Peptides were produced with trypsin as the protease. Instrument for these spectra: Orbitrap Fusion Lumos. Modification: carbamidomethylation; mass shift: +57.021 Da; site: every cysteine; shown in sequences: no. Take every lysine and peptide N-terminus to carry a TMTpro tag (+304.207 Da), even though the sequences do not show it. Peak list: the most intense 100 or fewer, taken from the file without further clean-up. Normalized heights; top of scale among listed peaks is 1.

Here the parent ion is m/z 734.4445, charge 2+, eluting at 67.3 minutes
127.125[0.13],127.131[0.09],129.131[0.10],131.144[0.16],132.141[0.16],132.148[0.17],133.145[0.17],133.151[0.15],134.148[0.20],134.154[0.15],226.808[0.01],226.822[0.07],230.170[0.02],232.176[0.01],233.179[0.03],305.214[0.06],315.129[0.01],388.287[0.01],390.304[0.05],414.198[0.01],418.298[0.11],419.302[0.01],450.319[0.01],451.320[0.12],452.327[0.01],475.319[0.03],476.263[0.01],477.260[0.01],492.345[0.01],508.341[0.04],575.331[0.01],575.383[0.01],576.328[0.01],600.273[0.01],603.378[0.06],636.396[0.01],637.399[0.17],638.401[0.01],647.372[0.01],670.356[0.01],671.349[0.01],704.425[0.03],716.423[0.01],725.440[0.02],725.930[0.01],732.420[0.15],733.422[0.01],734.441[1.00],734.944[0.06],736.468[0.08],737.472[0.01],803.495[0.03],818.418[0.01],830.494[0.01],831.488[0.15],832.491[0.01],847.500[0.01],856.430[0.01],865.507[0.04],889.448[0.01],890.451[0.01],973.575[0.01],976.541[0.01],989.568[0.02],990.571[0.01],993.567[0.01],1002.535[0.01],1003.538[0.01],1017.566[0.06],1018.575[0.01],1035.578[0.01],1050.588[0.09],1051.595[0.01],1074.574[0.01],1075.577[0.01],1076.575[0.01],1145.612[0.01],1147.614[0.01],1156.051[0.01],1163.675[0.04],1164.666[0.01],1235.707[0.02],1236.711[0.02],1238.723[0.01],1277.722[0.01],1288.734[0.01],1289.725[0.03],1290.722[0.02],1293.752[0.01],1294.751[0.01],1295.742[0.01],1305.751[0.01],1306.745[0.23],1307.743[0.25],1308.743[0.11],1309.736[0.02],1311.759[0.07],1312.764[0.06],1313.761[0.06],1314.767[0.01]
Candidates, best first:
1) LGQEVWK, 0.99
Elemental formula: C56[13C]14H112N12[15N]4O17
Theoretical neutral mass: 1466.8742 Da
Precursor error: +0.1 ppm
Matched intensity: 74%
Bond coverage: 6 of 6
Neutral mass: 1466.874 Da
Fragment assignments:
  734.441 p(2+)
  134.148 reporter ion
  133.145 reporter ion
  637.399 y2
  132.148 reporter ion
  131.144 reporter ion
  132.141 reporter ion
  134.154 reporter ion
  133.151 reporter ion
  831.488 b5
  732.420 b4
  127.125 reporter ion
  451.320 y1
  418.298 b1
  129.131 reporter ion
  1050.588 y6
  127.131 reporter ion
  736.468 y3
  734.944 p(2+)+i
  1017.566 b6
  603.378 b3
  305.214 intact tag
  390.304 a1
  865.507 y4
  803.495 a5
  475.319 b2
  704.425 a4
  989.568 a6
  725.440 p-18(2+)
  993.567 y5
  725.930 p-17(2+)
  575.383 a3
  414.198 int GQEV
  976.541 y5-17
  638.401 y2+i
  733.422 b4+i
  832.491 b5+i
  1051.595 y6+i
  847.500 y4-18
  737.472 y3+i
  315.129 int GQE
  1018.575 b6+i
  419.302 b1+i
  452.327 y1+i
  990.571 a6+i